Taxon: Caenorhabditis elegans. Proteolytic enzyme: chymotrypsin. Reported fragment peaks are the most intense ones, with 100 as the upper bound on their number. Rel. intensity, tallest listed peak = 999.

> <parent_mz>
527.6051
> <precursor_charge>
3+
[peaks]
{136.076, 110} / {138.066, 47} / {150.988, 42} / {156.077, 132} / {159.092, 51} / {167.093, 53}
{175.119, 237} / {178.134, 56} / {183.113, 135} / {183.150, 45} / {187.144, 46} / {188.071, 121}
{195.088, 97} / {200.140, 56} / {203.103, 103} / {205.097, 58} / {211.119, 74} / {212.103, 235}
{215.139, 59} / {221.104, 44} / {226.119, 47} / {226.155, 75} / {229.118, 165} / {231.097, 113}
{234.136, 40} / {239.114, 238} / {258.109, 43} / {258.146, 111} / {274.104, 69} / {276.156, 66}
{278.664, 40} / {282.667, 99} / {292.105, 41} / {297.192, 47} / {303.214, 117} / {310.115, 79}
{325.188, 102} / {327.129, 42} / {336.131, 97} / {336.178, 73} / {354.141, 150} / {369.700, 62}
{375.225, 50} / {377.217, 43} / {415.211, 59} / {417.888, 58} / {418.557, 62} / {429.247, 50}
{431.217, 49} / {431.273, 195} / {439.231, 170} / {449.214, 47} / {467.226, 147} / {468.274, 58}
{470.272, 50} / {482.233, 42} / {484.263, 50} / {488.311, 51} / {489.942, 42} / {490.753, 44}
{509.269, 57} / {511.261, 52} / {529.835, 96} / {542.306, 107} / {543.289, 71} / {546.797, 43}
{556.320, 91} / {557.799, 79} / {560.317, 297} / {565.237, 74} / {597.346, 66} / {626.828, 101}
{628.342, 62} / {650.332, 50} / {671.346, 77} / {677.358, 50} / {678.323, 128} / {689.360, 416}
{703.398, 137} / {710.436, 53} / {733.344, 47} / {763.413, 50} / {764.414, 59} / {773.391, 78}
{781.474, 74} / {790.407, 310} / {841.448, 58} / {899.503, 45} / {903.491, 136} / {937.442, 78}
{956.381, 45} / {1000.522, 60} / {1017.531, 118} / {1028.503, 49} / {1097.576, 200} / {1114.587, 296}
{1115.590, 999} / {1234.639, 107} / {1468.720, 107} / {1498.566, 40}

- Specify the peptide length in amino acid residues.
  13 amino acid residues.

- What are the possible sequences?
  1) LDTHPNLTEEQKR 99%

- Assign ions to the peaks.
  689.36 y5, 790.41 y6, 560.32 y4, 1114.59 y9, 175.12 y1, 431.27 y3, 439.23 a4, 229.12 b2, 354.14 internal-DTH, 467.23 b4, 903.49 y7, 678.32 b6, 1017.53 y8, 303.21 y2, 542.31 y4-H2O, 325.19 internal-PNL, 336.13 internal-DTH-H2O, 557.80 y9^2, 773.39 b7-H2O, 671.35 y5-H2O, 336.18 y5-H2O^2, 543.29 y4-NH3, 417.89 y10^3, 509.27 y8^2, 449.21 b4-H2O